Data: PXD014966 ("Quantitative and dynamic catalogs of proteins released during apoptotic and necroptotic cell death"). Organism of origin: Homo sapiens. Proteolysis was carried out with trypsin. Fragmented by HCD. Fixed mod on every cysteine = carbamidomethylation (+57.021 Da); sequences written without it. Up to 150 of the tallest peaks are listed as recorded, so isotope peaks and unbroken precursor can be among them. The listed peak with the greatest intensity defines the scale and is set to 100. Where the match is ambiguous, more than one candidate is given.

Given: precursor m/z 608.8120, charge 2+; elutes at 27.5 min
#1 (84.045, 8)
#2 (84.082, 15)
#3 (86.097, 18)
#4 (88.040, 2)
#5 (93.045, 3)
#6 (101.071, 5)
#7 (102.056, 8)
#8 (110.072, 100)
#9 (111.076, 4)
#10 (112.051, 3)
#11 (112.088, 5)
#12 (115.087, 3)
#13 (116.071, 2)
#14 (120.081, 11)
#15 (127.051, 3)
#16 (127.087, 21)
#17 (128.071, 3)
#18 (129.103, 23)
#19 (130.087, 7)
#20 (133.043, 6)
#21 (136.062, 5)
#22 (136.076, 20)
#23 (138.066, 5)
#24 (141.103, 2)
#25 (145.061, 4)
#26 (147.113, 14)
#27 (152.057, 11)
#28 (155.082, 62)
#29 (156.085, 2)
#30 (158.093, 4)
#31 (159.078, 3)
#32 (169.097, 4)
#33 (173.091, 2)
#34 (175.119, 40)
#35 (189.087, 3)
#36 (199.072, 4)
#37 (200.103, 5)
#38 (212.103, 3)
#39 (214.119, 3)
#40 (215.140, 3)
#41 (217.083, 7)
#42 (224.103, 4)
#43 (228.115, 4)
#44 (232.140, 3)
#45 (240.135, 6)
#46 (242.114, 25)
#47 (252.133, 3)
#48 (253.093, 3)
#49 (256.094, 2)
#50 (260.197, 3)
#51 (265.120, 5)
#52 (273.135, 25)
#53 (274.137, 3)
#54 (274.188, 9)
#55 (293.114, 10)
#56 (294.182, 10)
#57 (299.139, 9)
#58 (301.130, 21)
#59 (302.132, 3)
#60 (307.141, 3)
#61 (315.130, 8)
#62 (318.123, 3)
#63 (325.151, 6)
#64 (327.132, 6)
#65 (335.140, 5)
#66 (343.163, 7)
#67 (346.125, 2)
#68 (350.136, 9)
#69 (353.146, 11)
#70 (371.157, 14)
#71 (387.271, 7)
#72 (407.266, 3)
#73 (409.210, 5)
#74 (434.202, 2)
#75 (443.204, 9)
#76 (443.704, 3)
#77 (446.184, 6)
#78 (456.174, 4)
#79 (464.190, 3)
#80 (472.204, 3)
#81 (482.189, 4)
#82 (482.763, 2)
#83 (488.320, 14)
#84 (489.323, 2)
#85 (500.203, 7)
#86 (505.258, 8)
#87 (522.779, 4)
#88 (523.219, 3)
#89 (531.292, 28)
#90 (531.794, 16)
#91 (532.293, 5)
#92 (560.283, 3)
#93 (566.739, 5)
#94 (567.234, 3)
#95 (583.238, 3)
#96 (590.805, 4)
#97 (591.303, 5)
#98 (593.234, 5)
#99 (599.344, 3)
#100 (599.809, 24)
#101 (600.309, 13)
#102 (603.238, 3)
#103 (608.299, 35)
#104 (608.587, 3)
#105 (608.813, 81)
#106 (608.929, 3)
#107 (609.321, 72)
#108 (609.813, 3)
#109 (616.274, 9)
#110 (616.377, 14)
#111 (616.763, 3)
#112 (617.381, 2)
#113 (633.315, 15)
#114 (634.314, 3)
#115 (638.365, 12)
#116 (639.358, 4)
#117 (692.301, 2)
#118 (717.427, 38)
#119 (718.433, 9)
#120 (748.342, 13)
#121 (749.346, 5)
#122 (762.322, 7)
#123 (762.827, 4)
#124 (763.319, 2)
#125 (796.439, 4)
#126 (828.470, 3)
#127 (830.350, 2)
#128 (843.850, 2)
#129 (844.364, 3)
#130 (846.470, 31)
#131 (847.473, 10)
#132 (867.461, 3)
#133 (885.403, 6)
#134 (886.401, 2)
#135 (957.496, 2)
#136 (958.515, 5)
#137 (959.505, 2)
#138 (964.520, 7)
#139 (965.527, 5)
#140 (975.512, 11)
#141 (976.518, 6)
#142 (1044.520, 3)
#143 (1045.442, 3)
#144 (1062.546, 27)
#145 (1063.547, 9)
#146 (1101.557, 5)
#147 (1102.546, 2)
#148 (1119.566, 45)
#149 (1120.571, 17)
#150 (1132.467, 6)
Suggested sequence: PGSEETQTLVR
Certainty: 99%
Mods: none; Chemical formula: C50H85N15O20; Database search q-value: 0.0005; Source protein: Elongation factor 1-gamma (EEF1G, P26641); Position in protein: 404-414; Taxon: Homo sapiens; Precursor neutral mass: 1215.609 Da; Order taken from the database: none
Peak identities: 608.813 parent^2, 155.082 b2, 1119.566 y10, 175.119 y1, 717.427 y6, 846.470 y7, 1062.546 y9, 242.114 b3, 599.809 parent-H2O^2, 127.087 a2, 86.097 L/I immonium, 1120.571 y10 13C, 488.320 y4, 616.377 y5, 371.157 b4, 600.309 parent-H2O^2 13C, 975.512 y8, 353.146 b4-H2O, 847.473 y7 13C, 1063.547 y9 13C, 718.433 y6 13C, 274.188 y2, 102.056 E immonium, 84.045 E-H2O immonium, 387.271 y3, 217.083 internal SE, 343.163 a4, 500.203 b5, 976.518 y8 13C, 112.088 R-NH3 immonium, 1101.557 y10-H2O, 101.071 Q immonium, 158.093 y1-NH3, 199.072 internal SE-H2O, 145.061 internal GS, 224.103 b3-H2O, 482.189 b5-H2O, 583.238 b6-H2O, 189.087 internal SE-CO, 214.119 a3, 472.204 a5, 215.140 internal TL, 560.283 y10^2, 127.051 internal GS-H2O, 617.381 y5 13C, 346.125 internal SEE, 1102.546 y10-NH3, 156.085 b2 13C, 957.496 y8-H2O, 489.323 y4 13C, 830.350 b8